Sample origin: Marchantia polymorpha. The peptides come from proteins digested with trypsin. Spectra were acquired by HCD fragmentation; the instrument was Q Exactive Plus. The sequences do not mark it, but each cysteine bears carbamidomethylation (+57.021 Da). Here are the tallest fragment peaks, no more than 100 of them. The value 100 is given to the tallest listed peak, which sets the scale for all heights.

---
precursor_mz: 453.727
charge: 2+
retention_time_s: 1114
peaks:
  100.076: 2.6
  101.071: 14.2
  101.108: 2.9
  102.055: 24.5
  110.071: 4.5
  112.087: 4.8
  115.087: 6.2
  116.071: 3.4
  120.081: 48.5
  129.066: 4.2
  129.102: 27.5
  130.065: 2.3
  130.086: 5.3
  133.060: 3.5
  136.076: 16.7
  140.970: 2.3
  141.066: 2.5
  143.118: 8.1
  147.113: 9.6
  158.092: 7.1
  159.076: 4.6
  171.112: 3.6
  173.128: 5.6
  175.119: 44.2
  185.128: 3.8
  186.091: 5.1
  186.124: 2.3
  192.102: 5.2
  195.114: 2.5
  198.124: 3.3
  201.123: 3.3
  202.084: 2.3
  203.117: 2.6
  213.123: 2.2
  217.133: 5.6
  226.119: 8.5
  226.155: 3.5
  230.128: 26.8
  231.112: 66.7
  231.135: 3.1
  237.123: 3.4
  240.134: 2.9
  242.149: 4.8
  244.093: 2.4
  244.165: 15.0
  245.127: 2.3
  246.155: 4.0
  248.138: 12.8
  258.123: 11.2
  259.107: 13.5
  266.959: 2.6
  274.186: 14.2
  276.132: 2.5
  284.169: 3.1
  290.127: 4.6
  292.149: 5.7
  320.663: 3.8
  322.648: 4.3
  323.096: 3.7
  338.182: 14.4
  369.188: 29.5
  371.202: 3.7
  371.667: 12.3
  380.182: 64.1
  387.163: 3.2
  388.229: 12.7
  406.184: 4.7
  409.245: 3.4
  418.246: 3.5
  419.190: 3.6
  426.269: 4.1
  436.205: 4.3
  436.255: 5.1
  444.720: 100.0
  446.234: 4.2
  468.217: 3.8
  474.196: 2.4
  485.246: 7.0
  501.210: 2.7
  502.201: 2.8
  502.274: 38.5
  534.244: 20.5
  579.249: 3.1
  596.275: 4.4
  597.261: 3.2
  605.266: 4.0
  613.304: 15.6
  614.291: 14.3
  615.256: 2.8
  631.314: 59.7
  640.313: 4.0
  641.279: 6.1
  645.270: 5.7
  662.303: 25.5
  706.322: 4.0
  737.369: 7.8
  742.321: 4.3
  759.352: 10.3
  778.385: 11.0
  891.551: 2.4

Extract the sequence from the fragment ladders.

The 2+ precursor at m/z 453.727 corresponds to a neutral mass of 905.439 Da.

y series (read from the C-terminus; start 19.018, water plus a proton):
y1 175.119: +156.101 = R
y2 274.186: +99.067 = V
y3 388.229: +114.043 = N
y4 502.274: +114.045 = N
y5 631.314: +129.040 = E
y6 778.385: +147.071 = F
Last y ion to MH+: 128.06 = Q

With a calculated mass of 905.436 Da, QFENNVR is the matched peptide.

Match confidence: very strong, 99%
Assigned peaks: 444.72 [precursor-18^2], 631.31 [y5], 120.08 [F immonium], 175.12 [y1], 502.27 [y4], 102.06 [E immonium], 613.30 [y5-18], 614.29 [y5-17], 101.07 [a1], 274.19 [y2], 259.11 [b2-17], 248.14 [a2], 388.23 [y3], 258.12 [b2-18], 778.39 [y6], 158.09 [y1-17], 485.25 [y4-17], 112.09 [R-17 immonium], 371.20 [y3-17], 387.16 [b3-18], 615.26 [b5-18], 501.21 [b4-18], 276.13 [b2], 244.09 [EN internal]
Further peaks fit a co-eluting peptide: FPQQCAR, charge 2, m/z 453.72; its peaks: 245.13 [b2], 246.16 [y2], 406.18 [y3], 534.24 [y4], 662.30 [y5], 759.35 [y6]